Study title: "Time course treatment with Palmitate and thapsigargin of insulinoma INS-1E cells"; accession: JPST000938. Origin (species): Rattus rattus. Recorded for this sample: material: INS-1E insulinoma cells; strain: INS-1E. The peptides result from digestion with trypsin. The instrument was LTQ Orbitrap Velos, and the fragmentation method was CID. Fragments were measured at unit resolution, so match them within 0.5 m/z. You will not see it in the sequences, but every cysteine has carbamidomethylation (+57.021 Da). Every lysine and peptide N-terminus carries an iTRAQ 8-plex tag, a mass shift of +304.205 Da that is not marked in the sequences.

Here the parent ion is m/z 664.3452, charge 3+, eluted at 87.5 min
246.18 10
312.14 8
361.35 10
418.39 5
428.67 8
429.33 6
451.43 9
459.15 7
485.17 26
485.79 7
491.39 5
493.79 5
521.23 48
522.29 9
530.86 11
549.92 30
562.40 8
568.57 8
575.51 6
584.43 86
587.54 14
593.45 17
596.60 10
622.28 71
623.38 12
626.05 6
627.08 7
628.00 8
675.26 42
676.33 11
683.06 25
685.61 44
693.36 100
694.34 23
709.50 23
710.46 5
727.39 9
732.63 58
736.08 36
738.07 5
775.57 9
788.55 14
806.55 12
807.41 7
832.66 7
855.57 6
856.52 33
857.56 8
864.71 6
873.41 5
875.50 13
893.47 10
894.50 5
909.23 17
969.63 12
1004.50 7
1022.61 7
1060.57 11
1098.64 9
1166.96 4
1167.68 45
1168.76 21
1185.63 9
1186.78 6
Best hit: SVAFFLESIATCDAR
Estimated probability: 0.99
PTMs: only the fixed ones | Calculated monoisotopic mass: 1990.0137 Da | Bonds covered: 13 of 14
Peak assignments:
246.18	y2
361.35	y3
491.39	b2
521.23	y4
522.29	y4 iso1
549.92	b7++
562.40	b3
568.57	y10++
584.43	b8-H2O++
593.45	b8++
622.28	y5
623.38	y5 iso1
685.61	b10++
693.36	y6
694.34	y6 iso1
709.50	b4
710.46	b4 iso1
736.08	b11++
806.55	y7
807.41	y7 iso1
856.52	b5
857.56	b5 iso1
873.41	b13++
875.50	y8-H2O
893.47	y8
894.50	y8 iso1
909.23	b14++
969.63	b6
1004.50	y9-H2O
1022.61	y9
1098.64	b7
1167.68	b8-H2O
1168.76	b8-H2O iso1
1185.63	b8
1186.78	b8 iso1